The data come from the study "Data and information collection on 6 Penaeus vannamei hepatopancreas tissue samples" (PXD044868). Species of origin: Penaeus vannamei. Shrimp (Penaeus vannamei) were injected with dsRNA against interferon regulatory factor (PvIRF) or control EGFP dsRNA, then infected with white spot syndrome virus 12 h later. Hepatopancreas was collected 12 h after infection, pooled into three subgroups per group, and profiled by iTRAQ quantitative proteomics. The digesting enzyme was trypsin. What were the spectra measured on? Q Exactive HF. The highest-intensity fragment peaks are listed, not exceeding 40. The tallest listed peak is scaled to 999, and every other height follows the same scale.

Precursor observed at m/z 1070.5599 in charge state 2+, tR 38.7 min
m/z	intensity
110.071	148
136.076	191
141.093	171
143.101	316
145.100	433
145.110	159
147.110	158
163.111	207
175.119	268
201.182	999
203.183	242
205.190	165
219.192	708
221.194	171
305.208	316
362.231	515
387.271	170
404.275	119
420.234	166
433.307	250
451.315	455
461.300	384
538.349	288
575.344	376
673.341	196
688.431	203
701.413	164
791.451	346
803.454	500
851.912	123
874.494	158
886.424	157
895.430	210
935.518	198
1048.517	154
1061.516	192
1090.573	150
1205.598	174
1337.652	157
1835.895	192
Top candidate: [+304.2054]-GVNLDATDDSFYSK[+304.2054] (99%)
Elemental formula: C80[13C]14H146N22[15N]2O32
Matched intensity: 39%
Bonds covered: 11 of 13
Taxon: Penaeus vannamei
Precursor neutral mass: 2139.105 Da
Identified fragments:
m/z 136.076: immonium Y
m/z 362.231: b1
m/z 433.307: a2
m/z 451.315: y1
m/z 461.300: b2
m/z 538.349: y2
m/z 575.344: b3
m/z 688.431: b4
m/z 701.413: y3
m/z 803.454: b5
m/z 874.494: b6
m/z 935.518: y5
m/z 1090.573: b8
m/z 1205.598: b9
m/z 1337.652: y9